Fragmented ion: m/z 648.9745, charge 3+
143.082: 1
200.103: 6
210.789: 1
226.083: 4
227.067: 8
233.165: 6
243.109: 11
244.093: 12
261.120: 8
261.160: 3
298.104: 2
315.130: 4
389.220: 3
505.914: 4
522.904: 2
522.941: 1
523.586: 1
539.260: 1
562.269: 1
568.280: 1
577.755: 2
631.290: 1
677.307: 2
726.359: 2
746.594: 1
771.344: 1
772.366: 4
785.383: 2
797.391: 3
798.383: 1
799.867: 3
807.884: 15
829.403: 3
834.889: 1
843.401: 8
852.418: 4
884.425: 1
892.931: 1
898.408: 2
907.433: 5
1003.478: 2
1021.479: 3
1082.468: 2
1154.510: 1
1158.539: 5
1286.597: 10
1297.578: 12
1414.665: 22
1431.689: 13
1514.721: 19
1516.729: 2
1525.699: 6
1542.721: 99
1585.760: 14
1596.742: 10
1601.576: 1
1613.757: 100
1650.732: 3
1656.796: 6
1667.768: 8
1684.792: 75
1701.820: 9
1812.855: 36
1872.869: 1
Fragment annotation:
- 143.082: int. AA
- 200.103: int. QA
- 233.165: a2
- 243.109: y2-H2O
- 244.093: y2-NH3
- 261.120: y2
- 261.160: b2
- 315.130: y3-NH3
- 389.220: b3
- 726.359: b6
- 797.391: b7
- 798.383: b14-H2O++
- 884.425: b8
- 898.408: b16-NH3++
- 1003.478: b9-H2O
- 1021.479: b9
- 1158.539: b10
- 1286.597: b11
- 1414.665: b12
- 1514.721: a13
- 1525.699: b13-NH3
- 1542.721: b13
- 1585.760: a14
- 1596.742: b14-NH3
- 1613.757: b14
- 1656.796: a15
- 1667.768: b15-NH3
- 1684.792: b15
- 1812.855: b16
Rank 1: LFQAHEASHHQQQAAQN
Confidence: 99%
Elemental formula: C82H121N29O27 | Calculated monoisotopic mass: 1943.8987 Da | Precursor error: +1.5 ppm | Matched intensity: 79% | Bonds covered: 13 of 16 | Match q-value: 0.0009 | Protein: Vascular endothelial zinc finger 1 (VEZF1, Q14119) | Location: 9-25 | Precursor neutral mass: 1943.902 Da | Order not fixed by the main ion series: L1-F2, A4-E6

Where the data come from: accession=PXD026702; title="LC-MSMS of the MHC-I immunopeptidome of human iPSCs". The sample was taken from Homo sapiens. The study profiles MHC class I-presented peptides of human induced pluripotent stem cells to find pluripotency-associated peptides that could serve as shared tumor-specific antigens. Three iPSC lines were analysed either untreated or after interferon gamma treatment to raise MHC-I levels, each in two technical injections. No protease digestion was performed before the peptides were measured. Instrument of acquisition: Q Exactive HF.